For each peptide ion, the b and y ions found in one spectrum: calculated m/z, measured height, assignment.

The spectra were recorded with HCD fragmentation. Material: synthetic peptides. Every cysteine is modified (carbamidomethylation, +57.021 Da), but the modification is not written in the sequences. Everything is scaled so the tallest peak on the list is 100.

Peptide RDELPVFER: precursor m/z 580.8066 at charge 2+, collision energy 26
175.119 : 95 y1
272.135 : 32 b2
304.162 : 4 y2
401.178 : 39 b3
451.230 : 4 y3
514.262 : 23 b4
647.351 : 28 y5
710.383 : 43 b6
760.435 : 45 y6
857.452 : 34 b7
889.478 : 38 y7
986.494 : 100 b8
1004.505 : 34 y8

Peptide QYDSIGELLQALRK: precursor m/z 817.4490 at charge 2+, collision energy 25
147.113 : 7 y1
292.129 : 18 b2
303.214 : 16 y2
407.156 : 16 b3
416.298 : 11 y3
487.335 : 21 y4
494.188 : 10 b4
514.317 : 5 y9^2+
607.272 : 10 b5
614.375 : 25 y11^2+
615.394 : 26 y5
664.294 : 4 b6
671.888 : 25 y12^2+
728.478 : 23 y6
744.396 : 23 b13^2+
753.420 : 14 y13^2+
793.336 : 7 b7
841.562 : 28 y7
906.420 : 6 b8
970.604 : 14 y8
1019.504 : 7 b9
1027.626 : 100 y9
1140.710 : 17 y10
1218.600 : 5 b11
1227.742 : 26 y11
1331.684 : 6 b12
1342.769 : 36 y12

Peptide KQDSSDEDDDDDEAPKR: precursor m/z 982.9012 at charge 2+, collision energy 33
175.119 : 100 y1
257.161 : 22 b2
372.188 : 67 b3
400.267 : 100 y3
471.304 : 78 y4
546.252 : 22 b5
600.346 : 100 y5
661.279 : 67 b6
715.373 : 89 y6
790.321 : 22 b7
830.400 : 78 y7
854.824 : 22 y15^2+
905.348 : 22 b8
918.854 : 33 y16^2+
945.427 : 56 y8
1020.375 : 33 b9
1060.454 : 67 y9
1135.402 : 22 b10
1175.481 : 44 y10
1250.429 : 22 b11
1304.524 : 56 y11
1365.456 : 33 b12
1419.551 : 33 y12
1494.499 : 22 b13
1506.583 : 33 y13
1593.615 : 56 y14
1708.642 : 44 y15
1790.683 : 11 b16

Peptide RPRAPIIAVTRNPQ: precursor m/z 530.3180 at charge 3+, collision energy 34
147.076 : 77 y1
205.635 : 23 b3^2+
241.153 : 12 b4^2+
244.129 : 77 y2
254.161 : 5 b2
289.680 : 5 b5^2+
346.222 : 32 b6^2+
357.698 : 2 y6^2+
358.172 : 10 y3
402.764 : 34 b7^2+
438.282 : 36 b8^2+
487.817 : 19 b9^2+
514.273 : 8 y4
538.340 : 12 b10^2+
615.321 : 61 y5
616.391 : 13 b11^2+
668.396 : 6 y12^2+
673.412 : 8 b12^2+
691.436 : 11 b6
714.389 : 58 y6
716.923 : 40 y13^2+
785.426 : 100 y7
875.557 : 4 b8
898.510 : 35 y8
1011.595 : 5 y9
1108.647 : 17 y10
1179.684 : 8 y11

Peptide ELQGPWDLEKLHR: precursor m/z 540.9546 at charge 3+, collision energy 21
243.134 : 6 b2
371.193 : 3 b3
398.245 : 1 y6^2+
455.759 : 4 y7^2+
548.799 : 2 y8^2+
597.325 : 21 y9^2+
625.836 : 100 y10^2+
689.865 : 25 y11^2+

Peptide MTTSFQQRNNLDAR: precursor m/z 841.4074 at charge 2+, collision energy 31
175.119 : 7 y1
233.095 : 2 b2
246.156 : 100 y2
361.183 : 2 y3
631.323 : 1 y10^2+
674.839 : 1 y11^2+
702.353 : 4 y6
980.462 : 2 b8
1208.548 : 2 b10
1321.632 : 2 b11
1436.659 : 61 b12
1507.696 : 2 b13

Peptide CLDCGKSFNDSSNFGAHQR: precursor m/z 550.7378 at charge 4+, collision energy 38
175.119 : 22 y1
220.622 : 15 y3^2+
256.140 : 7 y4^2+
274.122 : 14 b2
284.651 : 10 y5^2+
303.178 : 27 y2
358.185 : 14 y6^2+
389.149 : 13 b3
415.207 : 3 y7^2+
440.236 : 39 y3
511.274 : 25 y4
551.257 : 18 y15^3+
559.752 : 3 y10^2+
568.295 : 100 y5
599.237 : 4 b10^2+
616.774 : 3 y11^2+
715.363 : 43 y6
829.406 : 23 y7
916.438 : 18 y8
1003.470 : 7 y9
1118.497 : 3 y10

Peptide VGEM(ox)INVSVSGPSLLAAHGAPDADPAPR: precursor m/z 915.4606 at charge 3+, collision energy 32
157.097 : 2 b2
175.119 : 2 y1
272.172 : 3 y2
286.140 : 7 b3
433.175 : 16 b4
440.262 : 100 y4
546.259 : 5 b5
552.265 : 3 y11^2+
587.784 : 2 y12^2+
623.302 : 2 y13^2+
626.326 : 10 y6
660.302 : 7 b6
679.844 : 2 y14^2+
736.386 : 1 y15^2+
759.371 : 6 b7
828.429 : 5 y17^2+
838.405 : 11 y8
856.939 : 7 y18^2+
900.455 : 16 y19^2+
909.442 : 5 y9
945.471 : 2 b9
949.990 : 5 y20^2+
966.464 : 14 y10
993.506 : 29 y21^2+
1032.503 : 1 b10
1043.040 : 7 y22^2+
1100.061 : 10 y23^2+
1103.523 : 12 y11
1156.603 : 4 y24^2+
1174.560 : 8 y12
1245.597 : 7 y13
1273.609 : 4 b13
1358.681 : 5 y14
1712.871 : 1 y18

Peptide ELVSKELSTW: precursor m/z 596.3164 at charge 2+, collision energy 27
205.097 : 100 y1
243.134 : 58 b2
306.145 : 48 y2
342.202 : 6 b3
393.177 : 5 y3
429.234 : 2 b4
475.253 : 4 y8^2+
494.271 : 4 b9^2+
506.261 : 2 y4
557.329 : 8 b5
635.304 : 3 y5
686.372 : 6 b6
763.398 : 20 y6
799.456 : 13 b7
850.430 : 94 y7
886.488 : 9 b8
949.499 : 73 y8
987.536 : 14 b9
1062.583 : 2 y9